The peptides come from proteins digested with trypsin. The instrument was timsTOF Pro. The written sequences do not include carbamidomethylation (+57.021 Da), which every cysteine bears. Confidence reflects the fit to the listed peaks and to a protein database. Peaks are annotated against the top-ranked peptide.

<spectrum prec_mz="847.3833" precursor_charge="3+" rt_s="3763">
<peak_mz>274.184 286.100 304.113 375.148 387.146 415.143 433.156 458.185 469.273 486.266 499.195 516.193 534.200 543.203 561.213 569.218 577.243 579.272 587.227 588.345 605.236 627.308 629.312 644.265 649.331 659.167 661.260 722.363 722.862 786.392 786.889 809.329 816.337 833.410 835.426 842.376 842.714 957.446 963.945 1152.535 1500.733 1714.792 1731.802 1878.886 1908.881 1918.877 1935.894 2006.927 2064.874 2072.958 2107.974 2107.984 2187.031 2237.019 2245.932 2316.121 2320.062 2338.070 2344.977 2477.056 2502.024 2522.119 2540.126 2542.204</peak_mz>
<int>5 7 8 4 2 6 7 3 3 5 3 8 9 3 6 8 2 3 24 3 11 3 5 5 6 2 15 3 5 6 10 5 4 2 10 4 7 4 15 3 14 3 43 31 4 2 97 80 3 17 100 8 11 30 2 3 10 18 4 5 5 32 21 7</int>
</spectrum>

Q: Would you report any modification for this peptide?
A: No, there is none to report.

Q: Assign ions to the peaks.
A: 274.18 y2; 286.10 b3-H2O; 304.11 b3; 415.14 b4-H2O; 433.16 b4; 486.27 y4; 516.19 b5-H2O; 534.20 b5; 577.24 a6; 587.23 b6-H2O; 605.24 b6; 629.31 y11 2+; 649.33 y5; 722.36 y13 2+; 722.86 y13 2+ 13C; 786.39 y15 2+; 786.89 y15 2+ 13C; 809.33 b8; 835.43 y7; 1500.73 y14; 1714.79 y16-NH3; 1731.80 y16; 1878.89 y17; 1918.88 y18-NH3; 1935.89 y18; 2006.93 y19; 2107.98 y20; 2237.02 y21; 2320.06 y22-H2O; 2338.07 y22; 2540.13 parent

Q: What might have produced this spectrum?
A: SDTETAGFCAGSVHGDLSVYPDVR
ID confidence: almost certain

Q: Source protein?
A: Si:ch211-262h13.5 (si:ch211-262h13.5, A0A8D0AD18, Sander lucioperca), residues 233 to 256.

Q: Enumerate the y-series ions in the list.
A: y2, y4, y5, y7, y11, y13, y14, y15, y16, y17, y18, y19, y20, y21 and y22.

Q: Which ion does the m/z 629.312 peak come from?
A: For m/z 629.312, the assignment is y11 2+: the last 11 residues (HGDLSVYPDVR), charge 2+.